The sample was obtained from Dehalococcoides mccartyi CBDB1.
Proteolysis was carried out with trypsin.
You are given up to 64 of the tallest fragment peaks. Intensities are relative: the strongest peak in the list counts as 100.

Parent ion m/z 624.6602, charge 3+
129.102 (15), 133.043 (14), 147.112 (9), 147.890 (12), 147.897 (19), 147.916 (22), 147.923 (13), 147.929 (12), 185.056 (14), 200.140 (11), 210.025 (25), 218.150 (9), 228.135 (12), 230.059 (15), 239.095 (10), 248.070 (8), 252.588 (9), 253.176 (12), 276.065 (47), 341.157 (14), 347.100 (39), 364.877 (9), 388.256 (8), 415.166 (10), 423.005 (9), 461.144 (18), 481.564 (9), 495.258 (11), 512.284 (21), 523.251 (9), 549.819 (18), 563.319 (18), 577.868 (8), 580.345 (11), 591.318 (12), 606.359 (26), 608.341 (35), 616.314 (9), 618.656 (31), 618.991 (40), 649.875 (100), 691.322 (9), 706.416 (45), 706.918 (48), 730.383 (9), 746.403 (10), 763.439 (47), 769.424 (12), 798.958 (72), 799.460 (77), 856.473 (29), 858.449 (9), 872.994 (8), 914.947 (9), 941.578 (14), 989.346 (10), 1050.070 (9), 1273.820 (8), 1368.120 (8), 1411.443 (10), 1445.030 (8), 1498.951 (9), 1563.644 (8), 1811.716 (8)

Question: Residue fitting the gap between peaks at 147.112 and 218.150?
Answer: Gap 71.038: alanine (A), residue mass 71.037.

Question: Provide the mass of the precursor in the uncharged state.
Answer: The calculation (m/z − 1.00728) × 3 returns 1870.959 Da.

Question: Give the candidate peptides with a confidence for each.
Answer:
#1 C[+57.0215]DANISIRPVGATELGAK (prob. 0.99)

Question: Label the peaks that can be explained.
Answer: y(1)-H2O at 129.102 | a(1) at 133.043 | y(1) at 147.112 | y(2)-H2O at 200.140 | y(2) at 218.150 | int(NI) at 228.135 | a(2) at 248.070 | b(2) at 276.065 | b(3) at 347.100 | y(4) at 388.256 | b(4) at 461.144 | y(11)²⁺ at 549.819 | y(12)²⁺ at 606.359 | p-H2O³⁺ at 618.656 | p-NH3³⁺ at 618.991 | y(13)²⁺ at 649.875 | y(14)²⁺ at 706.416 | y(14)²⁺ 13C at 706.918 | y(8) at 746.403 | y(15)²⁺ at 763.439 | y(16)²⁺ at 798.958 | y(16)²⁺ 13C at 799.460 | y(17)²⁺ at 856.473

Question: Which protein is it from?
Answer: Aspartyl/glutamyl-tRNA(Asn/Gln) amidotransferase subunit B (gatB, Q3ZW41), residues 198 to 215.

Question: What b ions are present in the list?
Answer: b2, b3 and b4.